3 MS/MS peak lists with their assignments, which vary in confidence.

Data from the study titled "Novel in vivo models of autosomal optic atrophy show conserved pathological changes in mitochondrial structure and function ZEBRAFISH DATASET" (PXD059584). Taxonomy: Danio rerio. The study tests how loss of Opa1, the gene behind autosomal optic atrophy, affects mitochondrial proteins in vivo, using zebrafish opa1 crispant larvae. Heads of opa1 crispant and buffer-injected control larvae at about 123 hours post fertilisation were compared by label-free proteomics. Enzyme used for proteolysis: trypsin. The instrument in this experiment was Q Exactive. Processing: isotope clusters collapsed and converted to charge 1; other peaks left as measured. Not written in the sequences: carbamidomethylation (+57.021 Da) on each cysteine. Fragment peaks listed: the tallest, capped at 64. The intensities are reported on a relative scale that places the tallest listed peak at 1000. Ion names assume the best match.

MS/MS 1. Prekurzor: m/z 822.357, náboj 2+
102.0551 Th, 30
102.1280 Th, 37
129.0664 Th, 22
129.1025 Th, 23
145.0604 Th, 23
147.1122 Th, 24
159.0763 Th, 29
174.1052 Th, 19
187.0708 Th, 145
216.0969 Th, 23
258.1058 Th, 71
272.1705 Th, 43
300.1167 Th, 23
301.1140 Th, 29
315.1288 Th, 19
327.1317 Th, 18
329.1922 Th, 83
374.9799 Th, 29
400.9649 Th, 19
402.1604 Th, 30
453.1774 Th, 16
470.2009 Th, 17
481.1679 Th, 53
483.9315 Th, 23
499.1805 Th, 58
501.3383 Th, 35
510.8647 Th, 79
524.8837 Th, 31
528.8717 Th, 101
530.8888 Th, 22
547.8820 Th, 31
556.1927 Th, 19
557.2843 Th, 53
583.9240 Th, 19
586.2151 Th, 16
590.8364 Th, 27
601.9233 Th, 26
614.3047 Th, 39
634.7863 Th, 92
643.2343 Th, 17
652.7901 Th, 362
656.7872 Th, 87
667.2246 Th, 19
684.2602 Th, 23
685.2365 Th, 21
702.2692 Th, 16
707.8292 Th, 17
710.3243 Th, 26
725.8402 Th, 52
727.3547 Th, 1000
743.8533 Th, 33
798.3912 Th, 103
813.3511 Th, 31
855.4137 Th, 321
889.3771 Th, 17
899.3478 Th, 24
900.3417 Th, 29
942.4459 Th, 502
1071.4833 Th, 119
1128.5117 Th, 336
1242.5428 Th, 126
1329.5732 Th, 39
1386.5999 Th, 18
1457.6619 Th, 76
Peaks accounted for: 272.1705 (y2 +PR) | 329.1922 (y3 +G) | 557.2843 (y5 +PM) | 614.3047 (y6 +G) | 727.3547 (y7 +P(+15.99)) | 798.3912 (y8 +A) | 855.4137 (y9 +G) | 942.4459 (y10 +S) | 1071.4833 (y11 +E) | 1128.5117 (y12 +G) | 1242.5428 (y13 +N) | 1329.5732 (y14 +S) | 1386.5999 (y15 +G) | 187.0708 (b2 +GE) | 258.1058 (b3 +A) | 315.1288 (b4 +G) | 402.1604 (b5 +S) | 702.2692 (b8 +NGE) | 710.3243 (y7-NH3) | 656.7872 (y14-NH3^2+) | 499.1805 (b6-NH3) | 556.1927 (b7-NH3) | 684.2602 (b8-H2O) | 685.2365 (b8-NH3) | 899.3478 (b11-H2O) | 159.0763 (a2) | 813.3511 (precursor-H2O^2+) | 129.0664 (internal AG) | 145.0604 (internal GS) | 216.0969 (internal AGS) | 301.1140 (internal NGE) | 102.0551 (imm(E))
ID: GEAGSNGESGAP(+15.99)GPMGPR, probability 65%; GEAGSNGESGAPGPM(+15.99)GPR, probability 30%

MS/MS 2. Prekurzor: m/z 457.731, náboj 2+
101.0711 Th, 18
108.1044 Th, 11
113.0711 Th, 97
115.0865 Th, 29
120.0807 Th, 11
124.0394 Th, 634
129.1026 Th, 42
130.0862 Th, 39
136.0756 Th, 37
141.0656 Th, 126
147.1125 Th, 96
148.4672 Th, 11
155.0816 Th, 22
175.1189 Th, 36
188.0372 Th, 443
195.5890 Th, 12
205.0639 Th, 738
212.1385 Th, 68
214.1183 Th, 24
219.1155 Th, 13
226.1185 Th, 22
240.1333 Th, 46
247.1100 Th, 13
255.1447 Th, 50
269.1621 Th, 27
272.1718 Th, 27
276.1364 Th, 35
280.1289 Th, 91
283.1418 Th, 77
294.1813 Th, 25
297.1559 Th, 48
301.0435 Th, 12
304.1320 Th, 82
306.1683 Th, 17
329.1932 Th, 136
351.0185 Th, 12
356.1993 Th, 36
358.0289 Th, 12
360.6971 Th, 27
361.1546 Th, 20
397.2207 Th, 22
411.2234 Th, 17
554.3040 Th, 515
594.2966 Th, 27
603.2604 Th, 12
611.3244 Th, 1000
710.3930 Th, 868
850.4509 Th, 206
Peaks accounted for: 175.1189 (y1 +R) | 272.1718 (y2 +P) | 329.1932 (y3 +G) | 554.3040 (y5 +PQ) | 611.3244 (y6 +G) | 306.1683 (y6^2+) | 710.3930 (y7 +V) | 205.0639 (b2 +GM(+15.99)) | 304.1320 (b3 +V) | 361.1546 (b4 +G) | 255.1447 (y2-NH3) | 594.2966 (y6-NH3) | 141.0656 (b2-CH4SO) | 240.1333 (b3-CH4SO) | 297.1559 (b4-CH4SO) | 276.1364 (a3) | 155.0816 (internal GP) | 219.1155 (internal M(+15.99)V-CO) | 226.1185 (internal PQ) | 247.1100 (internal M(+15.99)V) | 283.1418 (internal GPQ) | 101.0711 (imm(Q))
ID: GM(+15.99)VGPQGPR, probability 99%
Molecular formula: C37H63N13O12S; Theoretical neutral mass: 913.4440 Da; Cleavages seen: 6 of 8

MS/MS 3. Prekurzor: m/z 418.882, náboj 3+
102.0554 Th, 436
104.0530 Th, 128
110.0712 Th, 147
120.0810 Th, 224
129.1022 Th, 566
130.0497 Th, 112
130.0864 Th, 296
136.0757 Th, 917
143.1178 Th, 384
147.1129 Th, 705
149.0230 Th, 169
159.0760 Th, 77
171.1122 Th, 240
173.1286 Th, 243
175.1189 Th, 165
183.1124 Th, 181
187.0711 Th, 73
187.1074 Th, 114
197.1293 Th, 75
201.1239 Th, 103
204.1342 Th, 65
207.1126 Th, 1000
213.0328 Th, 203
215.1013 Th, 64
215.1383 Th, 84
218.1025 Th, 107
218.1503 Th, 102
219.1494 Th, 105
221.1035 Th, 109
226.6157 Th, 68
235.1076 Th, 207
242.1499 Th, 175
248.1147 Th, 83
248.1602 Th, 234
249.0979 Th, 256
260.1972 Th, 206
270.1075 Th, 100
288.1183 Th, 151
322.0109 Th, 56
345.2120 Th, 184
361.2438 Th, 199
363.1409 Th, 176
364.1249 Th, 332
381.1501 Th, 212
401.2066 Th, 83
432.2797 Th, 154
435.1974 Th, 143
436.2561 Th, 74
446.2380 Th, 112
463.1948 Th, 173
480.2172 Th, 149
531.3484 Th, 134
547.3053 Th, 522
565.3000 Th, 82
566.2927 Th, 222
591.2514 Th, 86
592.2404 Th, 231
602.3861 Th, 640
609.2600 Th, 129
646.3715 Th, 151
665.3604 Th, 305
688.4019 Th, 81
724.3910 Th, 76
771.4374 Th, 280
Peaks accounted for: 147.1129 (y1 +K) | 260.1972 (y2 +L) | 361.2438 (y3 +T) | 432.2797 (y4 +A) | 547.3053 (y5 +D) | 646.3715 (y6 +V) | 381.1501 (b3 +QHD) | 480.2172 (b4 +V) | 609.2600 (b5 +E) | 129.1022 (y1-H2O) | 130.0864 (y1-NH3) | 248.1147 (b2-H2O) | 249.0979 (b2-NH3) | 363.1409 (b3-H2O) | 364.1249 (b3-NH3) | 463.1948 (b4-NH3) | 591.2514 (b5-H2O) | 592.2404 (b5-NH3) | 270.1075 (internal DAT-H2O) | 288.1183 (internal DAT) | 102.0554 (imm(E)) | 110.0712 (imm(H))
ID: QHDVEVDATLK, probability 99%
Molecular formula: C53H87N15O20; Theoretical neutral mass: 1253.6252 Da; Cleavages seen: 8 of 10